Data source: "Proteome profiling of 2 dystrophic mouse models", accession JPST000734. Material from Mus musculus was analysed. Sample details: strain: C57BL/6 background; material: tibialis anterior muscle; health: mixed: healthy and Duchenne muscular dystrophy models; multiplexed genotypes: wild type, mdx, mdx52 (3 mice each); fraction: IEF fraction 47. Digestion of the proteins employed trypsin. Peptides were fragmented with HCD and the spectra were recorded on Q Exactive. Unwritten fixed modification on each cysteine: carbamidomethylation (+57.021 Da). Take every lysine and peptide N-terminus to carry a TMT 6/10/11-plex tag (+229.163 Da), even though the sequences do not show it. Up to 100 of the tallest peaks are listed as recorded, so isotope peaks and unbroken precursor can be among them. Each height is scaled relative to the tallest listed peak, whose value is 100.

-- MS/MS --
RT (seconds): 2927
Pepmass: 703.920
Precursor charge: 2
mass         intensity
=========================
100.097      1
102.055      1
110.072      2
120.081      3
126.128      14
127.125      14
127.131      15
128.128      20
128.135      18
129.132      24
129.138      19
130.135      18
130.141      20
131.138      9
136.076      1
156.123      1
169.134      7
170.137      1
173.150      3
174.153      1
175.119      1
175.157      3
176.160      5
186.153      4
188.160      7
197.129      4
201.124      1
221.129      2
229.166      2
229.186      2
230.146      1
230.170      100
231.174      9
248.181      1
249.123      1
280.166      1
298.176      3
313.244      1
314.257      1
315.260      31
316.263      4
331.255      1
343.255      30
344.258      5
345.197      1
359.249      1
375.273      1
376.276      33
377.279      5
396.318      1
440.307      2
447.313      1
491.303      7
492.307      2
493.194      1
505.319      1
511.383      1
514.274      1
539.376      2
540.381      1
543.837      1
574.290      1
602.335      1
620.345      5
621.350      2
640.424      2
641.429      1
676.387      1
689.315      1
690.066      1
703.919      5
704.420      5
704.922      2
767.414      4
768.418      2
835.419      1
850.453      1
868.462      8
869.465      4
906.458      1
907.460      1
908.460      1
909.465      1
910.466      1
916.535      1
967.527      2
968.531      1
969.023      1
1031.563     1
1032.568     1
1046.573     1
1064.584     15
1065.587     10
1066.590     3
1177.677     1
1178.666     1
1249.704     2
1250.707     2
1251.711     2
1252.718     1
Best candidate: LPVTFEDK
Assignment confidence: confident
PTMs: only the fixed ones | Molecular formula: C60[13C]8H109N11[15N]2O18 | Calculated mass: 1405.8223 Da | Share of listed intensity explained: 89% | Cleavages seen: 7 of 7 | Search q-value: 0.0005
Peaks accounted for:
y1: 376.28
y2: 491.30
y3: 620.35
y4: 767.41
y5: 868.46
y6: 967.53
y7: 1064.58
b1: 343.26
b2: 440.31
b3: 539.38
b4: 640.42
b6: 916.54
b7: 1031.56
y1-NH3: 359.25
y3-H2O: 602.34
y5-H2O: 850.45
y7-H2O: 1046.57
a1: 315.26
a3: 511.38
precursor 2+: 703.92
int. PV-CO: 169.13
int. PV: 197.13
int. VT: 201.12
int. TF-CO: 221.13
int. TF: 249.12
int. PVT-H2O: 280.17
int. PVT: 298.18
int. TFED: 493.19
int. PVTFE: 574.29
int. PVTFED: 689.32
immonium E: 102.06
immonium F: 120.08
intact tag: 230.17
reporter: 126.13
reporter: 127.13
reporter: 127.13
reporter: 128.13
reporter: 128.14
reporter: 129.13
reporter: 129.14
reporter: 130.14
reporter: 130.14
reporter: 131.14
int. PV-CO isotope: 170.14
intact tag isotope: 231.17
a1 isotope: 316.26
b1 isotope: 344.26
y1 isotope: 377.28
y2 isotope: 492.31
b3 isotope: 540.38
y3 isotope: 621.35
b4 isotope: 641.43
precursor 2+ isotope: 704.42
precursor 2+ 2nd isotope: 704.92
y4 isotope: 768.42
y5 isotope: 869.47
y6 isotope: 968.53
b7 isotope: 1032.57
y7 isotope: 1065.59
y7 2nd isotope: 1066.59